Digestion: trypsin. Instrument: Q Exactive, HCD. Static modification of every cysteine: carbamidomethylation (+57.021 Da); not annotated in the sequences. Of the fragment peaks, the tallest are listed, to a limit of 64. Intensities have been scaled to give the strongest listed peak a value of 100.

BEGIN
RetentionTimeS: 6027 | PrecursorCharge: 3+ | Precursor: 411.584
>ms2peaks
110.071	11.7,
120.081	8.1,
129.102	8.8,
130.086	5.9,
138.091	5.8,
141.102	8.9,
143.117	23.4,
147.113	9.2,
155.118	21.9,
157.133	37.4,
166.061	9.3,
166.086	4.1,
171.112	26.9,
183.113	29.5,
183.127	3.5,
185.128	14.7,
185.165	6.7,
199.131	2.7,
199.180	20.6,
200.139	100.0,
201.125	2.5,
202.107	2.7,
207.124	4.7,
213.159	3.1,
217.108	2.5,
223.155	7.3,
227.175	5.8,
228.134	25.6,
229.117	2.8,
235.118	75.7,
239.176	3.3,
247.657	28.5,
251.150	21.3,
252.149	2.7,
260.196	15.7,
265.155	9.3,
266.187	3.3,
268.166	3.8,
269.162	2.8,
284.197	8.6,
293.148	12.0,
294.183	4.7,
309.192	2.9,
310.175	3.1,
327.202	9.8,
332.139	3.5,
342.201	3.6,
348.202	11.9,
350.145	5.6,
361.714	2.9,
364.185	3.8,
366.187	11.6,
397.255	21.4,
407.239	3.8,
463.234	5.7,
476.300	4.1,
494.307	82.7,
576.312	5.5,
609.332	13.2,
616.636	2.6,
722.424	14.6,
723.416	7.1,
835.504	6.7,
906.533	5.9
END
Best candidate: NLVAIIDPHIK
Confidence in the match: 0.99
Not ruled out: -
Calculated monoisotopic mass: 1231.7289 Da | Matched intensity: 78% | Bond coverage: 9 of 10 | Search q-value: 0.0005 | Source protein: Glucosidase II subunit alpha (DASC09_049360, A0AAV5QSW3) | Stretches of unproven order: N1-L2
Fragment ions:
y1: 147.113
y2: 260.196
y3: 397.255
y3 2+: 199.131
y4: 494.307
y4 2+: 247.657
y5: 609.332
y6: 722.424
y6 2+: 361.714
y7: 835.504
y8: 906.533
b2: 228.134
b3: 327.202
y1-H2O: 129.102
y1-NH3: 130.086
y4-H2O: 476.300
b3-H2O: 309.192
b3-NH3: 310.175
a2: 200.139
int(VA-CO): 143.117
int(AI-CO): 157.133
int(VA): 171.112
int(AI): 185.128
int(LV-CO): 185.165
int(II-CO): 199.180
int(ID-CO): 201.125
int(PH-CO): 207.124
int(LV): 213.159
int(HI-CO): 223.155
int(II): 227.175
int(ID): 229.117
int(PH): 235.118
int(HI): 251.150
int(LVA): 284.197
int(IID): 342.201
int(PHI): 348.202
int(DPH): 350.145
immonium H: 110.071